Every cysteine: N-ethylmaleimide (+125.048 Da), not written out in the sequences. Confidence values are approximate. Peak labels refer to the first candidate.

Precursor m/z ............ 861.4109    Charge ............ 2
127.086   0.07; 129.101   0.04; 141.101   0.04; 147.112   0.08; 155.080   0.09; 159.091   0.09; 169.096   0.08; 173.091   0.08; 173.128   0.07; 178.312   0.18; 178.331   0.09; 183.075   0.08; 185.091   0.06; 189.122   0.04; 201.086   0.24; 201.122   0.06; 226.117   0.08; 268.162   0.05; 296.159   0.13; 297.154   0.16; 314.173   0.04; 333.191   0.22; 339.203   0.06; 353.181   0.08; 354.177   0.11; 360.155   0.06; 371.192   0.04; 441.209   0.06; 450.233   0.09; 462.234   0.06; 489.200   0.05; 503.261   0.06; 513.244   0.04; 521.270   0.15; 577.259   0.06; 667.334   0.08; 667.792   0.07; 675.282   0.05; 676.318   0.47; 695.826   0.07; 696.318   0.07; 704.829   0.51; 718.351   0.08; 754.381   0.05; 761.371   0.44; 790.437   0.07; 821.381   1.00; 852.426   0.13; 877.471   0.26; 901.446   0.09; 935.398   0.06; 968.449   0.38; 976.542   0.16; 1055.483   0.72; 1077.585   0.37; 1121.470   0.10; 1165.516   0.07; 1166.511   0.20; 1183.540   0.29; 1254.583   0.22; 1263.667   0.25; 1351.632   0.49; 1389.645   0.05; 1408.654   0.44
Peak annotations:
* 127.086 = int GP-28
* 129.101 = y1-18
* 141.101 = int PA-28
* 147.112 = y1
* 155.080 = int GP
* 159.091 = imm. W
* 169.096 = int PA
* 173.091 = a2
* 183.075 = b2-18
* 201.086 = b2
* 226.117 = int GPA
* 296.159 = b3-18
* 297.154 = int PAQ
* 314.173 = b3
* 333.191 = y2
* 339.203 = int ALGP
* 353.181 = b4-18
* 354.177 = int GPAQ
* 360.155 = int PFD
* 371.192 = b4
* 450.233 = b5-18
* 462.234 = y3
* 489.200 = int PFDE
* 521.270 = b6-18
* 577.259 = y4
* 667.334 = b7
* 676.318 = y11(2+)
* 695.826 = y12-18(2+)
* 696.318 = y12-17(2+)
* 704.829 = y12(2+)
* 754.381 = b8
* 761.371 = y13(2+)
* 821.381 = y6
* 901.446 = b9
* 968.449 = y7
* 1055.483 = y8
* 1165.516 = y9-18
* 1166.511 = y9-17
* 1183.540 = y9
* 1254.583 = y10
* 1351.632 = y11
* 1389.645 = b13
* 1408.654 = y12
Likeliest peptide: EALGPAQSFPFDEWK
Probability correct: 0.99
Modifications: none | Mass error: -1.4 ppm | Backbone bonds with an ion: 12 of 14 | Species: Rhodotorula toruloides | Residues the ladder does not order: E1-A2, P10-F11

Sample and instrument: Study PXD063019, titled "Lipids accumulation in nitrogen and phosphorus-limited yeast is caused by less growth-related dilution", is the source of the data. Organisms in this study: Yarrowia lipolytica and Rhodotorula toruloides. Proteins were proteolysed with trypsin. These are HCD spectra.